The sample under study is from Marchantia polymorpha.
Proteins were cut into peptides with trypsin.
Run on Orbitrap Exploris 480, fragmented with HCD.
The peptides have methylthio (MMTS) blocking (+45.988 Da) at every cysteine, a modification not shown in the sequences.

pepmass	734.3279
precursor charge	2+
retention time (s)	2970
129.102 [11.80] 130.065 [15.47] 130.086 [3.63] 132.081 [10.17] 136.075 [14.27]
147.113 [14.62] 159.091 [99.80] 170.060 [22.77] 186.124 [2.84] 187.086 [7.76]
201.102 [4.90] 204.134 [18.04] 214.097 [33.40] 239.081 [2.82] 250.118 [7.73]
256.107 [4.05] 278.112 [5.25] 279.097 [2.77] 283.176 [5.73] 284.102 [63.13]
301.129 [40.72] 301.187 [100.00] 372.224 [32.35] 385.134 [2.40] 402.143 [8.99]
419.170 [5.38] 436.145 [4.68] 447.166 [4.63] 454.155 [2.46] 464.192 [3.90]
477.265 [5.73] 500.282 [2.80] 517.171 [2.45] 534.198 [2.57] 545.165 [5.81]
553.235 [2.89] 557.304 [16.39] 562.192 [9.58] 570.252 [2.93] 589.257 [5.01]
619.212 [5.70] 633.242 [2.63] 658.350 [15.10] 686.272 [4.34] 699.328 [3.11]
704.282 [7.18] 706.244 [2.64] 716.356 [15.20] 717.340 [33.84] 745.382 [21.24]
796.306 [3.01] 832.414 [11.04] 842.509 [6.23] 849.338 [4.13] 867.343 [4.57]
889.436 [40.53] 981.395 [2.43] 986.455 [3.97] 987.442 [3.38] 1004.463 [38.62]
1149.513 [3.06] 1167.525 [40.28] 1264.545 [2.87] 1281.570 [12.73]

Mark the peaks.
y1: 147.113
y2: 204.134
y3: 301.187
y4: 372.224
y5: 500.282
y6: 557.304
y7: 658.350
y8: 745.382
y9: 832.414
y10: 889.436
y11: 1004.463
y12: 1167.525
y13: 1281.570
b2: 301.129
b3: 464.192
y1-H2O: 129.102
y1-NH3: 130.086
y2-H2O: 186.124
y3-H2O: 283.176
y11-H2O: 986.455
y11-NH3: 987.442
y12-H2O: 1149.513
b2-NH3: 284.102
b3-NH3: 447.166
b4-NH3: 562.192
b5-NH3: 619.212
b6-NH3: 706.244
internal NY-CO: 250.118
internal NY: 278.112
internal YD: 279.097
Imm-Y: 136.075
Imm-W: 159.091

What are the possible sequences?
- WNYDGSSTGQAPGK, probability 0.99

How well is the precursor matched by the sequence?
The calculated value is m/z 734.3286, and the resulting error is -0.9 ppm.

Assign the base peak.
m/z 301.187 = y3; the last 3 residues (PGK), charge 1+.

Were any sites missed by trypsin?
No, none.

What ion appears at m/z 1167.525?
m/z 1167.525 is y12: the last 12 residues (YDGSSTGQAPGK), charge 1+.